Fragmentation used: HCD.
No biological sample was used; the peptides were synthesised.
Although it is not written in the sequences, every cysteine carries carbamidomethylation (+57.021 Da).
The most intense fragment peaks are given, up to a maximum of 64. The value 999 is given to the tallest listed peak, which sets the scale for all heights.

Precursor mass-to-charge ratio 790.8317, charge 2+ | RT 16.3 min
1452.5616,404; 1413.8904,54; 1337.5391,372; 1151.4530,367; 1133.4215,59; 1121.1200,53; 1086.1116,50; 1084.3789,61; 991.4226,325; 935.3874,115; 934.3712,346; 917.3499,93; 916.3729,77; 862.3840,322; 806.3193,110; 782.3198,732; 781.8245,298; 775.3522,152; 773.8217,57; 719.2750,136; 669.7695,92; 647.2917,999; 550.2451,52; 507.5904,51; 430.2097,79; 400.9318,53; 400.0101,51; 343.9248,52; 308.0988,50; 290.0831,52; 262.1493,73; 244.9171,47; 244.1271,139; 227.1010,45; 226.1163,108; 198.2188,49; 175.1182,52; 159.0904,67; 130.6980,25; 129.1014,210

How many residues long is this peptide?
It contains 12 residues.

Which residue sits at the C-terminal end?
Arginine, written R.

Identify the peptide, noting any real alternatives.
{"KDWCESQPCQSR": "99%"}

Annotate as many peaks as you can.
159.09: Imm-W, 175.12: y1, 226.12: b2-H2O, 227.10: b2-NH3, 244.13: b2, 262.15: y2, 430.21: b3, 550.25: y4, 647.29: y5, 719.28: b5, 775.35: y6, 781.82: precursor-H2O²⁺, 782.32: precursor-NH3²⁺, 806.32: b6, 862.38: y7, 916.37: b7-H2O, 917.35: b7-NH3, 934.37: b7, 991.42: y8, 1151.45: y9, 1337.54: y10, 1452.56: y11

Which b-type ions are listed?
b2, b3, b5, b6 and b7.

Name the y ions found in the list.
y1, y2, y4, y5, y6, y7, y8, y9, y10 and y11.

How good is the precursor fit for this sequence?
By calculation the m/z is 790.8327, which means an error of -1.2 ppm.